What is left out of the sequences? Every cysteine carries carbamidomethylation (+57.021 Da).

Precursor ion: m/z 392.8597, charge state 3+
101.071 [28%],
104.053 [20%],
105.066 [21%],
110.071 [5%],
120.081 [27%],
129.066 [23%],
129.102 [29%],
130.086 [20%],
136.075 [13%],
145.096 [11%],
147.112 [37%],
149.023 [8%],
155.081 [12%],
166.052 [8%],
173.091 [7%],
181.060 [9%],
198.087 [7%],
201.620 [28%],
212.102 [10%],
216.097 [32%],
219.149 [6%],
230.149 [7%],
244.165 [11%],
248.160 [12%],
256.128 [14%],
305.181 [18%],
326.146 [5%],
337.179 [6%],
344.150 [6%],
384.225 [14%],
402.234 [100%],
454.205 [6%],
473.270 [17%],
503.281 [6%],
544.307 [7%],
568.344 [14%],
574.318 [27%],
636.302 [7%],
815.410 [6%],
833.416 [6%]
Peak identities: 147.112 = y1 +K | 248.160 = y2 +T | 305.181 = y3 +G | 402.234 = y4 +P | 201.620 = y4 2+ | 473.270 = y5 +A | 574.318 = y6 +T | 833.416 = y9 +AGM | 129.066 = b2 +GA | 216.097 = b3 +S | 129.102 = y1-H2O | 130.086 = y1-NH3 | 230.149 = y2-H2O | 384.225 = y4-H2O | 815.410 = y9-H2O | 198.087 = b3-H2O | 326.146 = b4-H2O | 454.205 = b6-H2O | 101.071 = a2 | 145.096 = TA-CO internal | 155.081 = PG internal | 173.091 = TA internal | 256.128 = PGT internal | 104.053 = imm. M
ID: GASQAGMTAPGTK
ID confidence: 0.99
Mods: none
From protein: Calponin-1 (CNN1, P51911)
Location: 213-225
Protein's organism: Homo sapiens
Neutral mass: 1175.557 Da

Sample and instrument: Organism(s): Homo sapiens. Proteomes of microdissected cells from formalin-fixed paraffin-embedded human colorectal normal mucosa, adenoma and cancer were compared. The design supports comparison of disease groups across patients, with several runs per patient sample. Sample conditions: material: colorectal tissue, microdissected cells (FFPE); clinical group: normal mucosa. Digestion of the proteins employed trypsin. MS/MS fragmentation: HCD.